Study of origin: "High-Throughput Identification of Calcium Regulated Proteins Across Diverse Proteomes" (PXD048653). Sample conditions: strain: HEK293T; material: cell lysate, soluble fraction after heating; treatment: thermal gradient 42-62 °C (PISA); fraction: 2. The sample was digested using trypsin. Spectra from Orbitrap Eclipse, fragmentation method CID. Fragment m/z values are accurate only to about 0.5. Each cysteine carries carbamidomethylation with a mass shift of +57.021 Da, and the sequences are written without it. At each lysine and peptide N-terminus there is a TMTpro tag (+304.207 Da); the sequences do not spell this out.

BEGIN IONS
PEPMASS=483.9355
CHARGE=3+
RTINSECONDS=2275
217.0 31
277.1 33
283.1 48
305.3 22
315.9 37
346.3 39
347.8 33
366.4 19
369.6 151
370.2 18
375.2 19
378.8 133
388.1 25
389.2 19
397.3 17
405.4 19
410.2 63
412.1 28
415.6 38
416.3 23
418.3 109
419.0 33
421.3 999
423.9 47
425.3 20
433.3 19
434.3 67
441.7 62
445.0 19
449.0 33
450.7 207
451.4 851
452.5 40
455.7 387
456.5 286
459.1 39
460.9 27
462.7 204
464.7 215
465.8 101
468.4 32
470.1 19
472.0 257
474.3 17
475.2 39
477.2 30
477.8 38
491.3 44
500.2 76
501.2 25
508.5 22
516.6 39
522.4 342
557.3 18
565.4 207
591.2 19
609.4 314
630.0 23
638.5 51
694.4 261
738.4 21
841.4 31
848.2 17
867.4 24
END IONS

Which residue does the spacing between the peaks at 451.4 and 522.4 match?
The gap comes to 71.0. The residue that fits is alanine (A), residue mass 71.0.

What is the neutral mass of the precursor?
1448.785 Da [(m/z − 1.00728) × 3].

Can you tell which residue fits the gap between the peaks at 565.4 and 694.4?
The spacing comes out at 129.0. That corresponds to glutamate (E), residue mass 129.0.

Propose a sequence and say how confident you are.
IM(ox)EM(ox)SAK 99%

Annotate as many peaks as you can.
369.6  y4-H2O++
378.8  y4++
418.3  b1
421.3  b4++
451.4  y1
452.5  y1 M+1
455.7  b5-H2O++
464.7  b5++
500.2  b6++
522.4  y2
565.4  b2
609.4  y3
694.4  b3
738.4  y4-H2O
841.4  b4
867.4  y5-H2O

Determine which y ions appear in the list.
y1, y2, y3 and y4.

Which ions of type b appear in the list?
b1, b2, b3, b4, b5 and b6.